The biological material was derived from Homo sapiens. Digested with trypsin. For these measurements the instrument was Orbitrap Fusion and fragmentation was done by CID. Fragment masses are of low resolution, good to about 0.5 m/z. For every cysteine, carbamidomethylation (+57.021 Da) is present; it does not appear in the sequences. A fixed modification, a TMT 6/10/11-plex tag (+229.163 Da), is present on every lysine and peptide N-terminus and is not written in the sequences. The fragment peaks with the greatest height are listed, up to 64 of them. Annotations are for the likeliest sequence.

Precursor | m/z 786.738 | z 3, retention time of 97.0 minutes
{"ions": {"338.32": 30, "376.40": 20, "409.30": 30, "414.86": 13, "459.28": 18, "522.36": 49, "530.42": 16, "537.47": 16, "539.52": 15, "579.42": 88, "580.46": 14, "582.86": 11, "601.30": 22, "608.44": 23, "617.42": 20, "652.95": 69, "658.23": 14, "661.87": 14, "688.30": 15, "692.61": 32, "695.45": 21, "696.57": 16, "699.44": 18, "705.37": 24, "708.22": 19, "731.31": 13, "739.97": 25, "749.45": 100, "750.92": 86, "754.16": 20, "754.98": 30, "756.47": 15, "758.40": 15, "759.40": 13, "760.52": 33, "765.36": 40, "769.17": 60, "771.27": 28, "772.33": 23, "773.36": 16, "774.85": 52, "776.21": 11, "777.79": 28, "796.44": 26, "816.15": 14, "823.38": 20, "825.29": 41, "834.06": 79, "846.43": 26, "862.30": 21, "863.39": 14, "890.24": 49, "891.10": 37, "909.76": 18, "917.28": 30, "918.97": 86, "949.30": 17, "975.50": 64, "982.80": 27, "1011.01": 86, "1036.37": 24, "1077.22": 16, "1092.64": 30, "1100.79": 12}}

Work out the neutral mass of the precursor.
Neutral mass = 3 × (m/z − 1.00728) = 2357.192 Da.

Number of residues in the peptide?
The peptide is 22 residues long.

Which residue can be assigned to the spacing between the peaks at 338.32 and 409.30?
A residue mass of 71.04, that of alanine (A), matches the observed gap of 70.98.

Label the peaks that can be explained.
[(338.32, "y2+"), (409.30, "y3+"), (522.36, "y4+"), (530.42, "b3+"), (579.42, "y5+"), (580.46, "y5+ isotope"), (601.30, "b4+"), (652.95, "b12-H2O++"), (661.87, "b12++"), (688.30, "b5+"), (692.61, "y6+"), (705.37, "b13++"), (749.45, "y7+"), (758.40, "b6-NH3+"), (834.06, "b16++"), (846.43, "b7+"), (918.97, "b18++"), (975.50, "b19++"), (1011.01, "b20++"), (1092.64, "b21++")]

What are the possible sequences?
1. SNVASSAACSSASSLGLGLAYR, probability 0.99

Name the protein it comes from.
Alpha-internexin (INA, Q16352), residues 46 to 67.

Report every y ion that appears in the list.
y2, y3, y4, y5, y6 and y7.

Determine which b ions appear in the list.
b3, b4, b5, b7, b12, b13, b16, b18, b19, b20 and b21.